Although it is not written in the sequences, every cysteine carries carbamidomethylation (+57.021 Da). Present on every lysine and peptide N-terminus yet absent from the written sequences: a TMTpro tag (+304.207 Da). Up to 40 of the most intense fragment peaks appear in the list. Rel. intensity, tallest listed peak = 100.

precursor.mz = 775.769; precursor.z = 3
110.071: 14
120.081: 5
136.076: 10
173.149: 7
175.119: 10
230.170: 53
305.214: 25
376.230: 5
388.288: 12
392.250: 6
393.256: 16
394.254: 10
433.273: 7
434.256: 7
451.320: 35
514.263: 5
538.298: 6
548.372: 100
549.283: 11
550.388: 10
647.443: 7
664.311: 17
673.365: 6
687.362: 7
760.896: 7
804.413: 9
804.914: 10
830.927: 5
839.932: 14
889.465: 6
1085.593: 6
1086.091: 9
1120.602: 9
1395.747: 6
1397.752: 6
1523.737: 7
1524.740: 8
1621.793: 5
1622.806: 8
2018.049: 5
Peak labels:
immonium F 120.08
immonium Y 136.08
tag ion 305.21
y5-H2O++ 394.25
b1 434.26
y1 451.32
y2 548.37
b2 549.28
y3 647.44
b3 664.31
b7++ 687.36
b8++ 760.90
b9++ 804.41
b9++ iso1 804.91
b10-H2O++ 830.93
b10++ 839.93
b11++ 889.47
Candidate: EDDGKGYFSAVPK
Probability correct: 99%
Monoisotopic mass: 2324.2834 Da; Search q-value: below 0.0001; Source protein: Rab GTPase-activating protein 1 (RABGAP1, Q9Y3P9); Organism: Homo sapiens

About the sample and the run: This one is from Homo sapiens. Digestion was done with trypsin. Recorded with HCD fragmentation (instrument: Orbitrap Exploris 480).